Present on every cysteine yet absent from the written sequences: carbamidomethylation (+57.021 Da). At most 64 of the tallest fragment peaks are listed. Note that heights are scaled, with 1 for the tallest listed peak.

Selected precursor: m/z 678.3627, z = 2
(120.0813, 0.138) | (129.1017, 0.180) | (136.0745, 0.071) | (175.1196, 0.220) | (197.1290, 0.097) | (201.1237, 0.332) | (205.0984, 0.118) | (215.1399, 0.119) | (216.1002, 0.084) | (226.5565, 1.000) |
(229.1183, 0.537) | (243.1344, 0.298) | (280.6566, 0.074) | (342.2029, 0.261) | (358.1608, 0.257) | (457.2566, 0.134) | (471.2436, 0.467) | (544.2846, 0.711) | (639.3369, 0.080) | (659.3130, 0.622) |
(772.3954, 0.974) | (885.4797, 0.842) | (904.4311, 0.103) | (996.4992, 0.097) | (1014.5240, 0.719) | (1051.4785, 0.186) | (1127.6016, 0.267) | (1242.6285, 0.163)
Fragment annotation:
175.1196: y1
457.2566: y4
544.2846: y5
659.3130: y6
772.3954: y7
885.4797: y8
1014.5240: y9
1127.6016: y10
1242.6285: y11
229.1183: b2
342.2029: b3
471.2436: b4
201.1237: a2
215.1399: int. IE-CO
243.1344: int. IE
358.1608: int. DIE
Peptide call: IDIEIIDSGPQR, probability 0.99
Calculated mass: 1354.7092 Da; Precursor mass error: +1.2 ppm; Bonds covered: 9 of 11; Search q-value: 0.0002; From protein: GOLD domain-containing protein (FOMPIDRAFT_1160641, S8EFY7); Position in protein: 72-83; Measured neutral mass: 1354.711 Da; Residues whose order the peaks leave open: G9-Q11

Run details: Species of origin: Fomitopsis pinicola. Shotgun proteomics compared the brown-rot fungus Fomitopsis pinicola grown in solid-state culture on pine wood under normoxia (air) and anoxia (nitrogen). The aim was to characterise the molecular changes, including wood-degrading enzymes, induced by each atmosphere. Protease: trypsin. Note that the instrument was Orbitrap Exploris 480.